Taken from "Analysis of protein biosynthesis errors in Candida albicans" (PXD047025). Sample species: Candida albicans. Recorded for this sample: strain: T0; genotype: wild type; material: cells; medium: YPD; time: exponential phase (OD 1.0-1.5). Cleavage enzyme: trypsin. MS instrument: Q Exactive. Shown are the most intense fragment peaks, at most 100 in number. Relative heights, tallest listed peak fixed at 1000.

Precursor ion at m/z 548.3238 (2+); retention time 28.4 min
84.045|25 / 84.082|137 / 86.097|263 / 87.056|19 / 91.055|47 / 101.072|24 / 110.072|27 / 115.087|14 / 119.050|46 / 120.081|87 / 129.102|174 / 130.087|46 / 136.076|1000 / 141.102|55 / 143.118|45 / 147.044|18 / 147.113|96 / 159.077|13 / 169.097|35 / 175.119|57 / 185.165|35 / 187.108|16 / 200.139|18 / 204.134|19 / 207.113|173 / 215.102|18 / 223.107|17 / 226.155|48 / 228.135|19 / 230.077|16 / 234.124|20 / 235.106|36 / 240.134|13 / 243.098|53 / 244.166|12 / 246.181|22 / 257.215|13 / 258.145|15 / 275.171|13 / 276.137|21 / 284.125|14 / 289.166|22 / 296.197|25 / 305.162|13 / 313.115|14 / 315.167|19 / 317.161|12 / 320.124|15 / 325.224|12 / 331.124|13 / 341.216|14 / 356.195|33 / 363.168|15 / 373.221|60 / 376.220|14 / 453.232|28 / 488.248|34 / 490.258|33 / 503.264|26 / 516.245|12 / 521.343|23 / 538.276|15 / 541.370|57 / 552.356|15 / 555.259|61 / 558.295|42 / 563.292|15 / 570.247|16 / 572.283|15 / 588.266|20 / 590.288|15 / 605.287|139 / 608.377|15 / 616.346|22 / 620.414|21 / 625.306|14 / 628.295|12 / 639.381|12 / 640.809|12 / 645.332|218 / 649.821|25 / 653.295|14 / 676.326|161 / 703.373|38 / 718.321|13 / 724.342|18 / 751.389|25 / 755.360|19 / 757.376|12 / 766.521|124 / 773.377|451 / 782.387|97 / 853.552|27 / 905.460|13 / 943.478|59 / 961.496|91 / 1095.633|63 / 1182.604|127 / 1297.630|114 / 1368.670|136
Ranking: not identified